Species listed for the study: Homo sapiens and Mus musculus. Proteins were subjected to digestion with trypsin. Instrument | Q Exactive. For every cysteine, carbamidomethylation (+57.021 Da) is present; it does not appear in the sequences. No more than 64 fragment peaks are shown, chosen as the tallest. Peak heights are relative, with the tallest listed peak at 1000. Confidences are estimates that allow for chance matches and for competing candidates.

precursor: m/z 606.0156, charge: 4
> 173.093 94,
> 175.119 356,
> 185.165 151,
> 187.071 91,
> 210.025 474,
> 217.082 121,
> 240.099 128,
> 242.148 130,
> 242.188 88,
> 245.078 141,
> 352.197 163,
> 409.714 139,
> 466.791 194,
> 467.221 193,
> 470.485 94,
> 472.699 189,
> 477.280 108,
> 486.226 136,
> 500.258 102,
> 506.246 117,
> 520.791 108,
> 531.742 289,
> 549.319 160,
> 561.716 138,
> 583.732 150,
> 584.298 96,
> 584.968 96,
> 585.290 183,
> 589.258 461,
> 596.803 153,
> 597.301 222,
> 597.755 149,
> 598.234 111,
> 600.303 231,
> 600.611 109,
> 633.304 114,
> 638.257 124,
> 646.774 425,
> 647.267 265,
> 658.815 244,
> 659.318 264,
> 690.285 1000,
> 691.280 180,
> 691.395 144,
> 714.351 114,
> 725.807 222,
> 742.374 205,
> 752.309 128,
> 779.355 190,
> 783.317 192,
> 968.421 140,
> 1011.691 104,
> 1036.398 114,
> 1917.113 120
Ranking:
* LVREDENDASDDEDDDEKRR: 0.99
Precursor mass error: +0.4 ppm
Peak assignments: 175.12 (y1), 185.17 (a2), 352.20 (y5^2+), 409.71 (y6^2+), 467.22 (y7^2+), 486.23 (b8^2+), 531.74 (y8^2+), 589.26 (y9^2+), 638.26 (y10-17^2+), 646.77 (y10^2+), 690.29 (y11^2+), 725.81 (y12^2+), 742.37 (b6), 783.32 (y13^2+)